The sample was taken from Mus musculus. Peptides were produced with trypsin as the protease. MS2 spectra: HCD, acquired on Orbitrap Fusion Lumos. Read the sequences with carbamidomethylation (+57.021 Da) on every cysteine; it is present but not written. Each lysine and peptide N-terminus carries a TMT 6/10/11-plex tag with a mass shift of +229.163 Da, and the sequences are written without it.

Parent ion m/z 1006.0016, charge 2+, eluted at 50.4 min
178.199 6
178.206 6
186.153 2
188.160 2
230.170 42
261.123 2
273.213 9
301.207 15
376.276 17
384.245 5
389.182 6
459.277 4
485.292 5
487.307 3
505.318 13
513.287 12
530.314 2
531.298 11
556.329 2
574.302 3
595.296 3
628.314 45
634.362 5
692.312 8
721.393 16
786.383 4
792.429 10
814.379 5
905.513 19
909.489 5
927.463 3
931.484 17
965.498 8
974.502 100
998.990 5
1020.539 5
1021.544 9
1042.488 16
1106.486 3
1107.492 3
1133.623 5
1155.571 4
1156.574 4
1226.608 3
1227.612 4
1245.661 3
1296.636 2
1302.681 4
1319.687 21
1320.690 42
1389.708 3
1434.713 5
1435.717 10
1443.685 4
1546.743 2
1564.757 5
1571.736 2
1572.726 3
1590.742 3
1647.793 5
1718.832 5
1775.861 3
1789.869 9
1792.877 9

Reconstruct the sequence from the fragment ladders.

The precursor, m/z 1006.0016 with charge state 2+, has neutral mass 2009.989 Da.

y ladder (C-terminus first), start = water + proton (19.018):
y1 376.276: +357.258 = K(+229.16)
y2 505.318: +129.042 = E
y3 634.362: +129.044 = E
y4 721.393: +87.031 = S
y5 792.429: +71.036 = A
y6 905.513: +113.084 = L/I
y7 1020.539: +115.026 = D
y8 1133.623: +113.084 = L/I
y? 1319.687: +186.064 = a gap consistent with W, or A + D, or E + G
y? 1434.713: +115.026 = tentatively D
Delta (MH+ - last y): 576.28 = a stretch of undetermined residues

b-ion series, N-terminus onward, starting at 1.007 (a proton):
b1 301.207: +300.200 = A with the terminal +229.16
b? 692.312: +391.105 = a stretch of undetermined residues
b? 1106.486: +414.174 = a stretch of undetermined residues

Between the cleavages of b 301.207 and y 1434.713, by the precursor mass: 276.08 = a gap consistent with E + M(+15.99)

Combined: A(276.08 Da)(115.026 Da)(186.064 Da)LDLASEEK. These steps give only the mass of each gap. L is written for L/I.

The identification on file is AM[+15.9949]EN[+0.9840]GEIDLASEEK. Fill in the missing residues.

M[+15.9949]E weighs 276.078, for the gap of 276.08.
N[+0.9840] weighs 115.027, for the gap of 115.026.
GE weighs 186.064, for the gap of 186.064.
The whole peptide comes to 2009.987 Da, against 2009.989 measured.

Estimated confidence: very strong, 99%
Assigned peaks: 376.276 [y1 +K]; 505.318 [y2 +E]; 634.362 [y3 +E]; 721.393 [y4 +S]; 792.429 [y5 +A]; 905.513 [y6 +L]; 1020.539 [y7 +D]; 1133.623 [y8 +I]; 1319.687 [y10 +GE]; 1434.713 [y11 +N[+0.9840]]; 301.207 [b1 +A]; 692.312 [b4 +M[+15.9949]EN[+0.9840]]; 1106.486 [b8]; 487.307 [y2-18]; 1546.743 [y12-17]; 384.245 [b2-64]; 513.287 [b3-64]; 628.314 [b4-64]; 814.379 [b6-64]; 927.463 [b7-64]; 1042.488 [b8-64]; 1155.571 [b9-64]; 1226.608 [b10-64]; 1571.736 [b13-64]; 273.213 [a1]; 230.170 [cleaved tag]; 1107.492 [b8+i]; 1156.574 [b9-64+i]; 1227.612 [b10-64+i]